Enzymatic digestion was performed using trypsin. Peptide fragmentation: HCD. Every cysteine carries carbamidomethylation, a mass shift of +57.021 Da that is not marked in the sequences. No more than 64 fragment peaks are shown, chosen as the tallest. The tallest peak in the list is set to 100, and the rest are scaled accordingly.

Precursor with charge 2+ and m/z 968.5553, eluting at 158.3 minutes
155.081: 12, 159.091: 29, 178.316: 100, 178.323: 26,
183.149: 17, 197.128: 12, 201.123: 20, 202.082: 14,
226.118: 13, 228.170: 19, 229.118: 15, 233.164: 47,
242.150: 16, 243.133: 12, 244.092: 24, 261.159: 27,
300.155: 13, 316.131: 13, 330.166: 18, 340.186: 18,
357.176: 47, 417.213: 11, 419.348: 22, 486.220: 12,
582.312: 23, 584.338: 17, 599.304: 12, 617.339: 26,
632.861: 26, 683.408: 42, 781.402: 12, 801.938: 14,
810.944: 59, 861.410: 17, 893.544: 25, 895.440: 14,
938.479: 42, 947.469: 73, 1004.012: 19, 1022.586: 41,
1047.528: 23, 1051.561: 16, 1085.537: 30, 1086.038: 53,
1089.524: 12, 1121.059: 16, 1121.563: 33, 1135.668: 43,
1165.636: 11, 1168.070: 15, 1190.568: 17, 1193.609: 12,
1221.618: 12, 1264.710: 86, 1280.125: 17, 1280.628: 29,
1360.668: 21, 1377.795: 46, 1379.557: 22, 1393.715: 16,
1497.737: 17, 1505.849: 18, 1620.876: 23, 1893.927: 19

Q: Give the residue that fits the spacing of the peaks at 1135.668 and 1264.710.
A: The two peaks differ by 129.042; this matches glutamate (E), residue mass 129.043.

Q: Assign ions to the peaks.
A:
228.170	b2
683.408	b7
893.544	b9
1022.586	b10
1135.668	b11
1264.710	b12
632.861	b12++
1377.795	b13
1505.849	b14
1620.876	b15
810.944	b15++
801.938	b15-H2O++
300.155	internal DLA
340.186	internal PLE
357.176	internal LQD
486.220	internal ELQD
582.312	internal PLELE

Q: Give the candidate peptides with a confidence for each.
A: VKLSGPTPLELELQDLAL - 0.99

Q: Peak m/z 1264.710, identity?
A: m/z 1264.710 is due to b12, that is, the first 12 residues (VKLSGPTPLELE), charge 1+.

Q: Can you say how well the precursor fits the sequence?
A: That is an error of +1.7 ppm, since the calculated m/z is 968.5537.

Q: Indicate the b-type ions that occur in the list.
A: b2, b7, b9, b10, b11, b12, b13, b14 and b15.